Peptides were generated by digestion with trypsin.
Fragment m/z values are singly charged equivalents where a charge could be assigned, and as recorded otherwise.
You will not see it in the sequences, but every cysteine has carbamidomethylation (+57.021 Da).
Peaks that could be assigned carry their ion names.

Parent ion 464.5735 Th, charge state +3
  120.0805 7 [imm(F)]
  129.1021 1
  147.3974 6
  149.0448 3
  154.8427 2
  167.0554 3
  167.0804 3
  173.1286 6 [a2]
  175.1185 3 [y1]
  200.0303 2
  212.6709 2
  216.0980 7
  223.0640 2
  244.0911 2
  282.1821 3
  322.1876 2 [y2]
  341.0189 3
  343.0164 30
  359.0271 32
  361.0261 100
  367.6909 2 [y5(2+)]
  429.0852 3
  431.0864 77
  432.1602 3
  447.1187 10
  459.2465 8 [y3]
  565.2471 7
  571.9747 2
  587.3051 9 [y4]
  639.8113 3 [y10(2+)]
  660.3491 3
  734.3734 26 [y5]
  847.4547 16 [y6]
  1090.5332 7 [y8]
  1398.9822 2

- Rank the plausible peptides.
  LSTNELFQHFR
How sure: secure, 99%

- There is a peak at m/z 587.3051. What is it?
  The peak at m/z 587.3051 is the ion y4, which here means the last 4 residues (QHFR), charge 1+.

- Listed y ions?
  y1, y2, y3, y4, y5, y6, y8 and y10.